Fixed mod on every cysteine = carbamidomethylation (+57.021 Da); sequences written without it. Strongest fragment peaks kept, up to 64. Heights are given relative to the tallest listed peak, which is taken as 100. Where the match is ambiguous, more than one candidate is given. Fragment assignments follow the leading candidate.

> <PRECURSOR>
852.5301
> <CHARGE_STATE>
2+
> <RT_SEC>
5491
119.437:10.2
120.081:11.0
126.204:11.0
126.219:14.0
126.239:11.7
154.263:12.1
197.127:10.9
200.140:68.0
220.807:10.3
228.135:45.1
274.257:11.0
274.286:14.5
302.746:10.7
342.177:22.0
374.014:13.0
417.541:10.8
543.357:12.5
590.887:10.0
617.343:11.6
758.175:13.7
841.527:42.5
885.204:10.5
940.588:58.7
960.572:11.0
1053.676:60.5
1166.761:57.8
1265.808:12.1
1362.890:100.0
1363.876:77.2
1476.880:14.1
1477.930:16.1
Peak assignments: 543.36: y5, 841.53: y8, 940.59: y9, 1053.68: y10, 1166.76: y11, 1265.81: y12, 1362.89: y13, 228.14: b2, 342.18: b3, 200.14: a2, 197.13: internal PV
Leading candidate: NINPVLLVNALALAIR
Conf.: 99%
Other contenders: none close
Molecular formula: C78H138N22O20
Bonds covered: 8 of 15
Source protein: Fat-body protein 1 (Fbp1, Q04691)
Species: Drosophila melanogaster
Neutral mass: 1703.046 Da

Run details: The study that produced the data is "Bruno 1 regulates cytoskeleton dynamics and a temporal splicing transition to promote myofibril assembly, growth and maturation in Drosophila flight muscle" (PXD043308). The sample was taken from Drosophila melanogaster. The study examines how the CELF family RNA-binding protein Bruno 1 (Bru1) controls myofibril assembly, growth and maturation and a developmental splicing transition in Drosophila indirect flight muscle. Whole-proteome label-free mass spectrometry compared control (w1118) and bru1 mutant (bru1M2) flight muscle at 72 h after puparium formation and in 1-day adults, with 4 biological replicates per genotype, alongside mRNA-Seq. The protease used was trypsin. Instrument: Q Exactive HF (fragmentation by HCD).